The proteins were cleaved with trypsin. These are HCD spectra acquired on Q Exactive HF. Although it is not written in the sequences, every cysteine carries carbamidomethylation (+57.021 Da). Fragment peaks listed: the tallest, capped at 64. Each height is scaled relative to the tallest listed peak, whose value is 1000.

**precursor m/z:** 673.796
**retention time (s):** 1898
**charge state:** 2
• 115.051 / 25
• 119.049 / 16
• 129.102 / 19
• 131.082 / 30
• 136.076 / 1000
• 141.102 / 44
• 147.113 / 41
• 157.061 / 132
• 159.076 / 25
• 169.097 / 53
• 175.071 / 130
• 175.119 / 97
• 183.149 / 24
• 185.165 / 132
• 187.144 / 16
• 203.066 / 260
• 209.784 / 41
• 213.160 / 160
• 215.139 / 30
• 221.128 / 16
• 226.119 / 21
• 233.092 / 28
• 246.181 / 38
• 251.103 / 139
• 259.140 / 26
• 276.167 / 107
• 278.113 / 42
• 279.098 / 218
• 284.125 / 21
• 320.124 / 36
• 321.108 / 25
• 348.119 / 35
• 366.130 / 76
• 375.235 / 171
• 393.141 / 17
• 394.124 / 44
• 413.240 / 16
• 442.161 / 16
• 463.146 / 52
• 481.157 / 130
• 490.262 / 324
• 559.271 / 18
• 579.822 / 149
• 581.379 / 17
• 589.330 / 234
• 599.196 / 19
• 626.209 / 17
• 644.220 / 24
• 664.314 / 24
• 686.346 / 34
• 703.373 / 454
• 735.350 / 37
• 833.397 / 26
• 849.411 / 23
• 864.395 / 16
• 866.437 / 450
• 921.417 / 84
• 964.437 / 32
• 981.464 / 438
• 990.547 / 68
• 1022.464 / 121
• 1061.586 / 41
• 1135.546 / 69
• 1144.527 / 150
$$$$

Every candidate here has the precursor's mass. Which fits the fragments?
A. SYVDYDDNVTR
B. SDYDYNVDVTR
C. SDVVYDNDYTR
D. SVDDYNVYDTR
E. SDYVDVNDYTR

B (SDYDYNVDVTR).

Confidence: 0.99
Assignments:
ion	m/z
y1	175.119
y2	276.167
y3	375.235
y4	490.262
y5	589.330
y6	703.373
y7	866.437
y8	981.464
y9	1144.527
b2	203.066
b3	366.130
b4	481.157
b5	644.220
y2-NH3	259.140
y6-NH3	686.346
y7-NH3	849.411
y8-NH3	964.437
b3-H2O	348.119
b4-H2O	463.146
b5-H2O	626.209
a2	175.071
internal DY-CO	251.103
internal YN	278.113
internal DY	279.098
internal DYN	393.141
internal DYD	394.124
internal YDY	442.161
immonium Y	136.076